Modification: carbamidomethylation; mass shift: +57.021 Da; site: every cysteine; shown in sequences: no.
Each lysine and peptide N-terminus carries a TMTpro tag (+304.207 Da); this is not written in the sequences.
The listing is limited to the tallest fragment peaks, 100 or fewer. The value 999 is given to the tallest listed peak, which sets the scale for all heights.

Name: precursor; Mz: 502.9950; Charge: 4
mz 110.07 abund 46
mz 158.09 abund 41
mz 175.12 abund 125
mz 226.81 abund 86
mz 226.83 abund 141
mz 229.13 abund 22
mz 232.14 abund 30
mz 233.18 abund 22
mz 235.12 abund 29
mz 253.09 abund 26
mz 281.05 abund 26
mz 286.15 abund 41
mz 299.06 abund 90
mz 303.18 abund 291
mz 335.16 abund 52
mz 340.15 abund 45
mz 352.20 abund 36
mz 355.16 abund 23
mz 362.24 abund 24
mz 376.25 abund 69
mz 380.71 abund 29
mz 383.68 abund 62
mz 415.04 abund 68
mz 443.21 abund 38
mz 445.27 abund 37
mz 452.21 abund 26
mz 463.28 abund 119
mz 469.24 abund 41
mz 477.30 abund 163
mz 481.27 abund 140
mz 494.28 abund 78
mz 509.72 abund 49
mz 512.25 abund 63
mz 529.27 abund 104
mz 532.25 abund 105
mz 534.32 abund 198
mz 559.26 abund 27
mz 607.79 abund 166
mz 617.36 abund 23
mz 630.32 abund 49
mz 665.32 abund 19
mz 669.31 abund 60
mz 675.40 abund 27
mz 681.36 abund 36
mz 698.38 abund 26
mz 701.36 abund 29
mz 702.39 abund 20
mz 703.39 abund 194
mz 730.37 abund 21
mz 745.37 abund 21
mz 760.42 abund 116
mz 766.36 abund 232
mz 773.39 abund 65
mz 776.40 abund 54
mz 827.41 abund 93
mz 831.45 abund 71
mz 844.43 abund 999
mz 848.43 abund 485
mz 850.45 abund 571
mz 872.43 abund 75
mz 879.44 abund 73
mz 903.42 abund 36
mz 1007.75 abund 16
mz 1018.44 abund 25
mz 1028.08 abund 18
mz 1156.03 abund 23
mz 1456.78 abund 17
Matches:
1) GTAM(+15.99)NPVDHPHGGGEGR - confident, 99%
Elemental formula: C76[13C]7H130N26[15N]2O28S; Share of listed intensity explained: 27%; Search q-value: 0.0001; Neutral mass: 2007.951 Da; Residues the ladder does not order: G13-E15
Ion assignments:
| m/z | ion |
|---|---|
| 110.07 | imm(H) |
| 158.09 | y(1)-NH3+ |
| 175.12 | y(1)+ |
| 232.14 | y(2)+ |
| 335.16 | y(7)++ |
| 340.15 | y(10)+++ |
| 362.24 | b(1)+ |
| 383.68 | y(8)++ |
| 443.21 | y(9)-H2O++ |
| 445.27 | b(2)-H2O+ |
| 452.21 | y(9)++ |
| 463.28 | b(2)+ |
| 509.72 | y(10)++ |
| 512.25 | b(12)+++ |
| 532.25 | y(6)+ |
| 534.32 | b(3)+ |
| 559.26 | y(11)++ |
| 607.79 | y(12)++ |
| 617.36 | b(4)-CH4SO+ |
| 669.31 | y(7)+ |
| 681.36 | b(4)+ |
| 766.36 | y(8)+ |
| 903.42 | y(9)+ |
| 1018.44 | y(10)+ |

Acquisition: The sample was digested using trypsin. The instrument used was Orbitrap Fusion Lumos.